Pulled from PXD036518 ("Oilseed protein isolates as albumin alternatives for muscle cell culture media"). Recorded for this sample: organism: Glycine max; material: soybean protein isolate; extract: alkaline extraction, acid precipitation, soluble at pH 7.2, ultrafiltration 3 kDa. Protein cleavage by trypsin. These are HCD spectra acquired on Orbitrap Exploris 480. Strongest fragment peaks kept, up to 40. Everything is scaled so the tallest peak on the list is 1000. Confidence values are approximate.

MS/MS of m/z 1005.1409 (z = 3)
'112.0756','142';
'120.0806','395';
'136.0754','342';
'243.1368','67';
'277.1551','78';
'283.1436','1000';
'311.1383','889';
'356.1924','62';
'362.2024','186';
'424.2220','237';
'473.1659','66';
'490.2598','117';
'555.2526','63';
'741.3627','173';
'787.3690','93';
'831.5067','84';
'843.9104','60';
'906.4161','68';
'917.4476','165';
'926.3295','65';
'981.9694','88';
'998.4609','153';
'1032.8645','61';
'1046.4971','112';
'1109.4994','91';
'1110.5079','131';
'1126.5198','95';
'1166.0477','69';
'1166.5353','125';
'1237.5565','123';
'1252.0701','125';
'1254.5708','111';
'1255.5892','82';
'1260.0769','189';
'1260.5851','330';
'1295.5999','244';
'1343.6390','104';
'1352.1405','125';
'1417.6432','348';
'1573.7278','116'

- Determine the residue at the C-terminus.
  It is lysine (K).

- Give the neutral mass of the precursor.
  Taking the proton mass 1.00728 off the m/z and then multiplying by 3 gives 3012.401 Da.

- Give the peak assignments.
    362.2024 y3+ +SQK
  490.2598 y4+ +Q
  741.3627 y7+ +GGH
  998.4609 y9+ +EQ
  1126.5198 y10+ +Q
  1254.5708 y11+ +Q
  1417.6432 y12+ +Y
  1573.7278 y13+ +K[Formyl]
  787.3690 y13++
  843.9104 y14++ +L
  917.4476 y15++ +F
  981.9694 y16++ +E
  1110.5079 y18++ +EQ
  1260.0769 y21++ +GNQ
  1295.5999 y22++ +A
  1352.1405 y23++ +L
  311.1383 b2+ +FY
  424.2220 b3+ +L
  1109.4994 y10-NH3+
  555.2526 y10-NH3++
  1237.5565 y11-NH3+
  283.1436 a2+
  277.1551 int(YL)
  356.1924 int(LAGN)
  120.0806 imm. F
  136.0754 imm. Y
  1260.5851 y21++ 13C

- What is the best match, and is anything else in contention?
  FYLAGNQEQEFLK[Formyl]YQQEQGGHQSQK, 90%

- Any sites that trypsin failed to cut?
  No missed cleavages.

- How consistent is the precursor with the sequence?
  Taking 1005.1407 as the calculated m/z, the error equals +0.2 ppm.

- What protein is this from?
  Glycinin G1 (GY1, P04776, Glycine max), residues 182 to 206.